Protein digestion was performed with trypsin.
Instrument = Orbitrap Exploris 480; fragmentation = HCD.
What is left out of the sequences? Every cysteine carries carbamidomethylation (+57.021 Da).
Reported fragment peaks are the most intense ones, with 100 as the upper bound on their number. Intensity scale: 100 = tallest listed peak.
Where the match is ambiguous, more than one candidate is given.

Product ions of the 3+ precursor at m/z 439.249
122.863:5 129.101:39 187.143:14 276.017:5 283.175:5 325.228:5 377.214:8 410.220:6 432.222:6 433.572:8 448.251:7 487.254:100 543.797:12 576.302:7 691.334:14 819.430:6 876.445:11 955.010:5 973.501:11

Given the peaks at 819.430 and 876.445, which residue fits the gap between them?
Peak-to-peak difference 57.015; matches glycine (G), residue mass 57.021.

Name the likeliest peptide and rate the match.
1. KTIPGKDQATTR: 0.99

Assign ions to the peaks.
internal PGK 283.175; y3 377.214; y7++ 410.220; parent-NH3+++ 433.572; y4 448.251; y9++ 487.254; y10++ 543.797; y5 576.302; y6 691.334; y7 819.430; y8 876.445; y9 973.501

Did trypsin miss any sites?
The peptide has 2, after K1 and K6.

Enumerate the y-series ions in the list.
y3, y4, y5, y6, y7, y8, y9 and y10.